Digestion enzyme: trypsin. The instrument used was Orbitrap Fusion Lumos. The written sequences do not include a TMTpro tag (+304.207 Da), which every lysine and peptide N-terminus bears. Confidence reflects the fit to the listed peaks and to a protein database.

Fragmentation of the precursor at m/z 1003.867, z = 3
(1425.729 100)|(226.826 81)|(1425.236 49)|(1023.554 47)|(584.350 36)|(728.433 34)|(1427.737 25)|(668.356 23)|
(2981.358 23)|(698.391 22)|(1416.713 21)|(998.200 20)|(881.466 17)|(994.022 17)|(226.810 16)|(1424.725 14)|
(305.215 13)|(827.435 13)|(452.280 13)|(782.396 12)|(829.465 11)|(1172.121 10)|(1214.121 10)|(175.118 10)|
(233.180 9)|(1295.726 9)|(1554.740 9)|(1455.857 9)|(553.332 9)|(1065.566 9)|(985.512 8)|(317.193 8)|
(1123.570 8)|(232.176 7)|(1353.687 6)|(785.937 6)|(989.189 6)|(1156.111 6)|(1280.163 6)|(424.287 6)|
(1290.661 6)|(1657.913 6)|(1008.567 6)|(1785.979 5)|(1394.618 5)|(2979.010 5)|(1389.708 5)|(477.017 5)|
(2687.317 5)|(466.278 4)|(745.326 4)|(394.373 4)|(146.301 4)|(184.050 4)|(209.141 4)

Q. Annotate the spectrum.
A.
  175.12 y1
  317.19 y3
  584.35 y6
  698.39 y7
  827.44 y8
  1023.55 y10
  1455.86 y11
  728.43 y11^2+
  785.94 y12^2+
  1657.91 y13
  829.47 y13^2+
  1785.98 y14
  452.28 b1
  553.33 b2
  668.36 b3
  782.40 b4
  881.47 b5
  1123.57 b7
  1554.74 b11
  994.02 b12^2+
  1290.66 b18^2+
  985.51 b12-NH3^2+
  424.29 a1
  998.20 precursor-NH3^3+
  305.22 whole tag

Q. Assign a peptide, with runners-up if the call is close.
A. FTDNVNQTQSDKPVENPGIAAR
Match probability: 99%

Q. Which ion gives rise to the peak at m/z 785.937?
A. For m/z 785.937, the assignment is y12^2+: the last 12 residues (DKPVENPGIAAR), charge 2+.